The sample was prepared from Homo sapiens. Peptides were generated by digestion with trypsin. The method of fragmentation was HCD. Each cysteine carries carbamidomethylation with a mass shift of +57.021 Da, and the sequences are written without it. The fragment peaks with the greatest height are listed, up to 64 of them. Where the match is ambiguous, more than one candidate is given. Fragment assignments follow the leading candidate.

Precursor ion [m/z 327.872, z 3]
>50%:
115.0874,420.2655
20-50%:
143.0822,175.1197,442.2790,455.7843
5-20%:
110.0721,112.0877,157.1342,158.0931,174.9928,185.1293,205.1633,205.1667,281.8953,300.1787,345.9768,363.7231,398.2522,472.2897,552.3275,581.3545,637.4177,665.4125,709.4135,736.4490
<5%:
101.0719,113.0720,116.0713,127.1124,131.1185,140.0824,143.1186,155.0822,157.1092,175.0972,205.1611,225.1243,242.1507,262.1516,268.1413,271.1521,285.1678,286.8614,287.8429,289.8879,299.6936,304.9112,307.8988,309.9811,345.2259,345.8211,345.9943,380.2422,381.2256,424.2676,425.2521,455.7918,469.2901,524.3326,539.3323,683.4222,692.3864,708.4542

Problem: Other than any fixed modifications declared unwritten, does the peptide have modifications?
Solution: Nope.

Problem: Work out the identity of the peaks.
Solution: 175.1197 (y1), 345.2259 (y3), 442.2790 (y4), 299.6936 (y5^2), 363.7231 (y6^2), 420.2655 (y7^2), 455.7843 (y8^2), 143.0822 (b2), 157.1092 (y1-H2O), 158.0931 (y1-NH3), 424.2676 (y4-H2O), 425.2521 (y4-NH3), 581.3545 (y5-NH3), 709.4135 (y6-NH3), 262.1516 (b5-NH3^2), 115.0874 (a2), 155.0822 (internal-PG), 157.1342 (internal-AL-CO), 185.1293 (internal-AL), 242.1507 (internal-LQ), 285.1678 (internal-QR), 398.2522 (internal-LQR), 469.2901 (internal-ALQR), 101.0719 (Q immonium), 112.0877 (R-NH3 immonium)

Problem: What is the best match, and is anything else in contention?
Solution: {"AALQRPGIR": "firm"}

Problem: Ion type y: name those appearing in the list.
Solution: y1, y3, y4, y5, y6, y7 and y8.